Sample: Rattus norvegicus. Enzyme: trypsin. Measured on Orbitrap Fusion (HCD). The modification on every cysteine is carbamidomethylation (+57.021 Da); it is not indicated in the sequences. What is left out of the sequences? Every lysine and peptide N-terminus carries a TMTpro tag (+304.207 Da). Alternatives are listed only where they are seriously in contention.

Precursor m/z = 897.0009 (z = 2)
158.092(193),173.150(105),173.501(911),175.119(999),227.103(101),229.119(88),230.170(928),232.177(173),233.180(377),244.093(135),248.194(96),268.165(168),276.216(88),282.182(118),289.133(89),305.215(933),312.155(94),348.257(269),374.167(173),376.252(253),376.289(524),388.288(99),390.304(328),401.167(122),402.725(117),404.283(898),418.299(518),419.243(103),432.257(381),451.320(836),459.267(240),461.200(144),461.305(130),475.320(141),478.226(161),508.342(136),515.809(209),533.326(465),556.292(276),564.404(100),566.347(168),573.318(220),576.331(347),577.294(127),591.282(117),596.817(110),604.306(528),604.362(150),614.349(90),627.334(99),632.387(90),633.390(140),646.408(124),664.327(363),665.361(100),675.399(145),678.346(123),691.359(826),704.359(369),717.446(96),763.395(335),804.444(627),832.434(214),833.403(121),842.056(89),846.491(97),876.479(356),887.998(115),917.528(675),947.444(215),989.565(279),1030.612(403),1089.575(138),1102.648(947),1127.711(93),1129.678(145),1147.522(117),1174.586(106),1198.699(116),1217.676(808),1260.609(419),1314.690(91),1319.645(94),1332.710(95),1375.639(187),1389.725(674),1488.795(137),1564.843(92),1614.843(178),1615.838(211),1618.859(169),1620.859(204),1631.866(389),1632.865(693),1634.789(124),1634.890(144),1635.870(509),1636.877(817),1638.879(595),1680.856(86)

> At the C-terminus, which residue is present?
The residue is arginine (R).

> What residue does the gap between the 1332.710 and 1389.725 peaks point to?
The match is glycine (G): gap 57.015, residue mass 57.021.

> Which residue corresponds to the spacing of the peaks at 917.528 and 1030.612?
That is a gap of 113.084, so it matches leucine or isoleucine (L/I) (residue mass 113.084).

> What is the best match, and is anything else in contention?
1. VGDDLILVSVSSER 0.99

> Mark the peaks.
{"175.119": "y1", "1102.648": "y10", "305.215": "intact tag", "404.283": "b1", "691.359": "b4", "1217.676": "y11", "917.528": "b6", "1389.725": "y13", "804.444": "b5", "376.289": "a1", "1030.612": "b7", "664.327": "y6", "876.479": "y8", "576.331": "b3", "763.395": "y7", "989.565": "y9", "158.092": "y1-NH3", "374.167": "y3-NH3", "478.226": "y4", "1129.678": "b8", "461.200": "y4-NH3", "461.305": "b2", "577.294": "y5", "401.167": "internal GDDL", "1198.699": "b9-H2O", "887.998": "prec-H2O++", "1332.710": "y12", "1314.690": "y12-H2O"}